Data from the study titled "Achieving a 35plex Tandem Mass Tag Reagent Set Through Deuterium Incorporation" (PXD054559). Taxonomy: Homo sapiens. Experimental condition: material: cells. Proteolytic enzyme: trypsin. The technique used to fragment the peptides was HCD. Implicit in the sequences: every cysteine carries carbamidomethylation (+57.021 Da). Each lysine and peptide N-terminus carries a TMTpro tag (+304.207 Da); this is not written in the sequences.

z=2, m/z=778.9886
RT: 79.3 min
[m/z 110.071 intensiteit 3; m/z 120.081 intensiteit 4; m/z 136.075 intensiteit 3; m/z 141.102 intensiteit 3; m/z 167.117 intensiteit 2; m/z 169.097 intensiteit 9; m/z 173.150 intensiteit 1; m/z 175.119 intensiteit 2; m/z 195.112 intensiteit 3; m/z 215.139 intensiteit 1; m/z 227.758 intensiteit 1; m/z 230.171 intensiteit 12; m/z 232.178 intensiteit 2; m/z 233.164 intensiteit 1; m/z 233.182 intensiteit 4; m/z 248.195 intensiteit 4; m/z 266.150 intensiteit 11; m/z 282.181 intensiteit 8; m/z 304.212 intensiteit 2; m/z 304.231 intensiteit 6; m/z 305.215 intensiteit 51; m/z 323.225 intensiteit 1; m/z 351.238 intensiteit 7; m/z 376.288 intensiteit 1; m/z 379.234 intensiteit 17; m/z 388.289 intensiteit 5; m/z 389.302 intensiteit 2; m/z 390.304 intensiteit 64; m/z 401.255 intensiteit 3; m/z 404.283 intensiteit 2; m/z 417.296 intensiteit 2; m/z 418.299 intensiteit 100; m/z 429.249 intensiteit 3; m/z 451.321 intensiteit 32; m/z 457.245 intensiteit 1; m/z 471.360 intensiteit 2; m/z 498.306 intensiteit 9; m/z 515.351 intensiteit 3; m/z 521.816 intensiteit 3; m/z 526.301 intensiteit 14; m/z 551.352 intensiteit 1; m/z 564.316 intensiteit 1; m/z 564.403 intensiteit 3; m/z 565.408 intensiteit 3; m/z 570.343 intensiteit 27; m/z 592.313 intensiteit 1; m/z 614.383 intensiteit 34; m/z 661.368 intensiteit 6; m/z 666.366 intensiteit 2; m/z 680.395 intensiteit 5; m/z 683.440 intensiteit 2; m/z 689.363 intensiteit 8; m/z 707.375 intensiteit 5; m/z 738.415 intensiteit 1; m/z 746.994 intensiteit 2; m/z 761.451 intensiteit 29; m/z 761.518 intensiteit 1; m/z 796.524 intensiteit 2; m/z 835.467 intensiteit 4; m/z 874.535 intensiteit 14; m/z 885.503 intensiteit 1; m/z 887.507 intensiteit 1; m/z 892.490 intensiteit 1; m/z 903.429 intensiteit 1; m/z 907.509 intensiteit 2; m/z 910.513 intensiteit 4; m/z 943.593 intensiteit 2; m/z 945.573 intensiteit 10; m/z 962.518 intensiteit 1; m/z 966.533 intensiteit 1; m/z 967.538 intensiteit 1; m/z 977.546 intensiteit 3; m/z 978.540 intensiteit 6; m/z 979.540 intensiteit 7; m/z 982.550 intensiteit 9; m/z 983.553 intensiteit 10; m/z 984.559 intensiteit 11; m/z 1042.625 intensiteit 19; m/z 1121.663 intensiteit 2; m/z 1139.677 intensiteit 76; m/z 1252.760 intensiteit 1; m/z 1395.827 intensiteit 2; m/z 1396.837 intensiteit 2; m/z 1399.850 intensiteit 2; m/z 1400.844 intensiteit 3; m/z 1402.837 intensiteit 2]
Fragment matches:
y1 +K	451.321
y2 +Y	614.383
y3 +F	761.451
y4 +L	874.535
y5 +A	945.573
y6 +P	1042.625
y6^2+	521.816
y7 +P	1139.677
y7^2+	570.343
b1 +I	418.299
b2 +P	515.351
b4 +PA	683.440
b5 +L	796.524
b6 +F	943.593
a1	390.304
PA-CO internal	141.102
PP-CO internal	167.117
PA internal	169.097
PP internal	195.112
PPA internal	266.150
PAL internal	282.181
PPAL internal	379.234
PALF internal	429.249
PPALF internal	526.301
PALFY internal	592.313
PPALFY internal	689.363
immonium F	120.081
immonium Y	136.075
tag ion	305.215
Shortlist: {"IPPALFYK": "secure"}
PTMs: only the fixed ones | Mass error: +0.2 ppm | Share of listed intensity explained: 75% | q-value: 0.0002 | From protein: Protein TASOR (TASOR, Q9UK61) | Residues: 406-413 | Species: Homo sapiens | Neutral mass: 1555.963 Da